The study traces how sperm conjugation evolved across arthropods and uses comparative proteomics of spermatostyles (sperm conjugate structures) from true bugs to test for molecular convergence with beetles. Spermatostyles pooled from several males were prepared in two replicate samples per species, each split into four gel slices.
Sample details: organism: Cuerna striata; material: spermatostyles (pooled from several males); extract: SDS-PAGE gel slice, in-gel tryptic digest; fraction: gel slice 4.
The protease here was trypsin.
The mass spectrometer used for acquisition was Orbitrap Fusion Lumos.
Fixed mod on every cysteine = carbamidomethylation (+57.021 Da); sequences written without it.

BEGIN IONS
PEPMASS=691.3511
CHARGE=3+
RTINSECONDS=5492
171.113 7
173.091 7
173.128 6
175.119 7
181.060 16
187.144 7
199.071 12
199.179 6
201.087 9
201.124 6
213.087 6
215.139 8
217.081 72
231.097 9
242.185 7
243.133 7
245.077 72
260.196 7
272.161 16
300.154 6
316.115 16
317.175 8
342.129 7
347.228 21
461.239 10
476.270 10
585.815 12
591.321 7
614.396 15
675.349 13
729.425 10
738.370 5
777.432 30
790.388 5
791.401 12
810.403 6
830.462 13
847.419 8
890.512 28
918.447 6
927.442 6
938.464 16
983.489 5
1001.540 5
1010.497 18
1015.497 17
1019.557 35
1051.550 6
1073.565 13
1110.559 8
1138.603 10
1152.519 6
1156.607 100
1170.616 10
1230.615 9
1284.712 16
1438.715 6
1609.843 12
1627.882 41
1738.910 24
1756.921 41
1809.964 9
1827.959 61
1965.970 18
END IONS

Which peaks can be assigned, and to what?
{"173.091": "internal EA-CO", "173.128": "internal LS-CO", "187.144": "internal TL-CO", "201.087": "internal EA", "201.124": "internal LS", "213.087": "internal ET-H2O", "215.139": "internal TL", "217.081": "a2+", "231.097": "internal ET", "242.185": "y2-H2O+", "243.133": "internal EL", "245.077": "b2+", "260.196": "y2+", "316.115": "b3+", "347.228": "y3+", "476.270": "y4+", "777.432": "y7+", "890.512": "y8+", "1001.540": "y9-H2O+", "1019.557": "y9+", "1138.603": "y10-H2O+", "1156.607": "y10+", "1284.712": "y11+", "1627.882": "y14+", "1738.910": "y15-H2O+", "1756.921": "y15+", "1809.964": "y16-H2O+", "1827.959": "y16+"}

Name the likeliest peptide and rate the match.
* DEAETELKHELSTLESLK [very strong, 99%]

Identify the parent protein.
Tektin (g.25433, A0A1B6GWJ6, Cuerna arida), residues 133 to 150; it is shared, with other genes numbering 1.

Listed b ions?
b2 and b3.

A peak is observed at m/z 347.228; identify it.
The signal at m/z 347.228 corresponds to y3+, namely the last 3 residues (SLK), charge 1+.